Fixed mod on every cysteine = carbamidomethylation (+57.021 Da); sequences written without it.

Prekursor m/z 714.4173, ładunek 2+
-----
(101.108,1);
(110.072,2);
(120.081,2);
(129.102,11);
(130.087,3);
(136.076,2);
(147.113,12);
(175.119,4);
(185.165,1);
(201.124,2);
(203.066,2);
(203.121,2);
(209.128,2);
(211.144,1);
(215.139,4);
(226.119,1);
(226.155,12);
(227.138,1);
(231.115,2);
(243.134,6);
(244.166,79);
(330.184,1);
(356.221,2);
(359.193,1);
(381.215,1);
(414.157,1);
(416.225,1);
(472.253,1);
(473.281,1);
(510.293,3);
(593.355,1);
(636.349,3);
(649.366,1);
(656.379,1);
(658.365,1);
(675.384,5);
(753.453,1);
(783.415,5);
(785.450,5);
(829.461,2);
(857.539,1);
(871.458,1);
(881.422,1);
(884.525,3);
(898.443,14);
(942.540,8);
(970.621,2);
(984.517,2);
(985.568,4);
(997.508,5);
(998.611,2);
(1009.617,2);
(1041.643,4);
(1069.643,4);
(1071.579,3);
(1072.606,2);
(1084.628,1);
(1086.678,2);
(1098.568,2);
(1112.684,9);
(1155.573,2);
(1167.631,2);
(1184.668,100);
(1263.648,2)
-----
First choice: IEIYRPLLADPK
Probability correct: 99%
Error: +1.2 ppm
Backbone bonds with an ion: 7 of 11
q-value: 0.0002
From protein: UPF0125 protein VC_0850 (VC_0850, P0C6P8)
Location: 73-84
Organism: Vibrio cholerae
Precursor neutral mass: 1426.820 Da
Order not shown by the fragments: I1-E2, Y4-R5, P6-L8
Peak assignments: 101.11 (imm K), 129.10 (y1-18), 130.09 (y1-17), 136.08 (imm Y), 147.11 (y1), 211.14 (internal-PL), 215.14 (a2), 226.16 (y2-18), 227.14 (y2-17), 243.13 (b2), 244.17 (y2), 356.22 (b3), 359.19 (y3), 510.29 (internal-PLLAD), 593.36 (y10^2), 649.37 (y11-17^2), 675.38 (b5), 753.45 (y7), 998.61 (b8), 1041.64 (a9), 1069.64 (b9), 1184.67 (b10)
Probably co-isolated: SDAGTVDFYGQLR, charge 2, m/z 714.85; its peaks: 175.12 (y1), 203.07 (b2), 473.28 (y4), 636.35 (y5), 783.42 (y6), 898.44 (y7), 997.51 (y8), 1098.57 (y9)

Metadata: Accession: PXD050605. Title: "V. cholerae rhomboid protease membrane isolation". Sample: Vibrio cholerae O1 biovar El Tor str. N16961. Experimental condition: strain: N16961; material: membrane fraction; fraction: gel band 10. The enzyme used for digestion was trypsin. The mass spectrometer used for acquisition was Orbitrap Fusion Lumos.